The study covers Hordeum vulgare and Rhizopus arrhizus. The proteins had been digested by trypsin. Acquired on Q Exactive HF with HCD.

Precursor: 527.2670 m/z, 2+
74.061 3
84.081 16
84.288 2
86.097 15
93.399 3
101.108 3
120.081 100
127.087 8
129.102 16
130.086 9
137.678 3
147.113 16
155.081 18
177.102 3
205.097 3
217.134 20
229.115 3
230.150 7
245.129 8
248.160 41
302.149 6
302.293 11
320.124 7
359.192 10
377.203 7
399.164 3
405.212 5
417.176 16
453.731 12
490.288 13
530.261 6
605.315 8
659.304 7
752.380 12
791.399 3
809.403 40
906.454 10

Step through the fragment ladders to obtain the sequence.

With m/z 527.2670 and charge 2+, the precursor has a neutral mass of 1052.519 Da.

y series, C-terminal end first, starting from the mass of water plus a proton (19.018):
y1 147.113: +128.095 = K
y2 248.160: +101.047 = T
y3 377.203: +129.043 = E
y4 490.288: +113.085 = L/I
y5 605.315: +115.027 = D
y6 752.380: +147.065 = F
y7 809.403: +57.023 = G
y8 906.454: +97.051 = P
The gap from the last y ion to the whole peptide (MH+) is 147.07, which corresponds to F

b ions: N-terminus first, starting mass one proton (1.007):
b2 245.129: +244.122 = a gap that could be F + P, or L/I + M
b3 302.149: +57.020 = G

Matched to FPGFDIETK, 1052.518 Da calc. Telling L from I takes more than these masses.

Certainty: almost certain
Fragment ions: 147.113 (y1), 248.160 (y2), 377.203 (y3), 490.288 (y4), 605.315 (y5), 752.380 (y6), 809.403 (y7), 906.454 (y8), 453.731 (y8++), 245.129 (b2), 302.149 (b3), 129.102 (y1-H2O), 130.086 (y1-NH3), 230.150 (y2-H2O), 359.192 (y3-H2O), 791.399 (y7-H2O), 217.134 (a2), 127.087 (internal PG-CO), 155.081 (internal PG), 177.102 (internal GF-CO), 205.097 (internal GF), 320.124 (internal GFD), 417.176 (internal PGFD), 530.261 (internal PGFDI), 659.304 (internal PGFDIE), 74.061 (imm T), 84.081 (imm K-NH3), 86.097 (imm L/I), 101.108 (imm K), 120.081 (imm F)